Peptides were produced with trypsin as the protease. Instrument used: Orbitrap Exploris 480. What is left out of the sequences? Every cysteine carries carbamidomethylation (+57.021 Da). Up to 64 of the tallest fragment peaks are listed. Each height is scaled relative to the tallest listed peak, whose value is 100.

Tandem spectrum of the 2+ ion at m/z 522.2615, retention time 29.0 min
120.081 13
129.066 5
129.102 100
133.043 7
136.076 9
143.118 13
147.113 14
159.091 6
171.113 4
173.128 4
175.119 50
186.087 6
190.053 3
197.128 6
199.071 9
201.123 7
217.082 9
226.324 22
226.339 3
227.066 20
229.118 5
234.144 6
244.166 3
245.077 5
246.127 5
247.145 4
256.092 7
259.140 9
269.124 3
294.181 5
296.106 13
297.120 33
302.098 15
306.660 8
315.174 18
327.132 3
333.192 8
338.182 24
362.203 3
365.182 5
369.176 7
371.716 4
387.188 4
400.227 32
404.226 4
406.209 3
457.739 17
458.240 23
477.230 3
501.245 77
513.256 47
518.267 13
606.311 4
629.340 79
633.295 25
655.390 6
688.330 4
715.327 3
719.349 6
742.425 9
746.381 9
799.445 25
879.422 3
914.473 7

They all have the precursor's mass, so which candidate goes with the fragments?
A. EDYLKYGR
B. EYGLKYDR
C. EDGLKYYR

(C)
Matched b and y ion counts: 6 for A, 3 for B and 13 for C.

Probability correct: 99%
Interpreted peaks: imm. Y at 136.076, int GL-CO at 143.118, int GL at 171.113, y(1) at 175.119, a(2) at 217.082, b(2)-H2O at 227.066, b(2) at 245.077, b(3) at 302.098, y(4)-NH3 2+ at 306.660, y(4) 2+ at 315.174, int YY at 327.132, y(2) at 338.182, y(5) 2+ at 371.716, y(6) 2+ at 400.227, y(7) 2+ at 457.739, y(3) at 501.245, parent-H2O 2+ at 513.256, y(4) at 629.340, b(6)-H2O at 688.330, y(5) at 742.425, y(6) at 799.445, y(7) at 914.473